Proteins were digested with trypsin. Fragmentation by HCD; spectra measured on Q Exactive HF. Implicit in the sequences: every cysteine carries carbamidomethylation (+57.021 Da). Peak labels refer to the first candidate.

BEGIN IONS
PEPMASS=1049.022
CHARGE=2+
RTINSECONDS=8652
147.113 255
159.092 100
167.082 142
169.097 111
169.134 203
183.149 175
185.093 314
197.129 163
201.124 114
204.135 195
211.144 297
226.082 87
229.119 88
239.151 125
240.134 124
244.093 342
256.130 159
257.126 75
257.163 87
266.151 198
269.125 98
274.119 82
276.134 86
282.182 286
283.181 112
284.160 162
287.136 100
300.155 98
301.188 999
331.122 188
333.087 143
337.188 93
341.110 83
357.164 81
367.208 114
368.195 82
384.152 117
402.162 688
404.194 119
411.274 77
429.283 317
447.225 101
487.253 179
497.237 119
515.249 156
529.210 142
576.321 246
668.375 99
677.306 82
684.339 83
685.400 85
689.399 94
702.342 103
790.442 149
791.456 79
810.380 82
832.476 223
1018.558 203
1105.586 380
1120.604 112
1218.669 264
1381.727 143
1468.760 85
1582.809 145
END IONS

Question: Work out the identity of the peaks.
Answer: 147.113 [y1]; 204.135 [y2]; 301.188 [y3]; 429.283 [y4]; 685.400 [y6]; 832.476 [y7]; 1018.558 [y8]; 1105.586 [y9]; 1218.669 [y10]; 1381.727 [y11]; 1468.760 [y12]; 1582.809 [y13]; 287.136 [b3]; 402.162 [b4]; 515.249 [b5]; 284.160 [y3-NH3]; 411.274 [y4-H2O]; 668.375 [y6-NH3]; 269.125 [b3-H2O]; 384.152 [b4-H2O]; 497.237 [b5-H2O]; 487.253 [a5]; 201.124 [LS internal]; 229.119 [DI internal]; 244.093 [QD internal]; 257.126 [QQ internal]; 257.163 [QK internal]; 274.119 [SW internal]; 276.134 [FQ internal]; 404.194 [FQQ internal]; 159.092 [imm(W)]

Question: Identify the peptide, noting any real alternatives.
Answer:
1) ASQDINSYLSWFQQKPGK [0.99]

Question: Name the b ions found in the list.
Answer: b3, b4 and b5.

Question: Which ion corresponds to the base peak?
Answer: m/z 301.188 represents y3, namely the last 3 residues (PGK), charge 1+.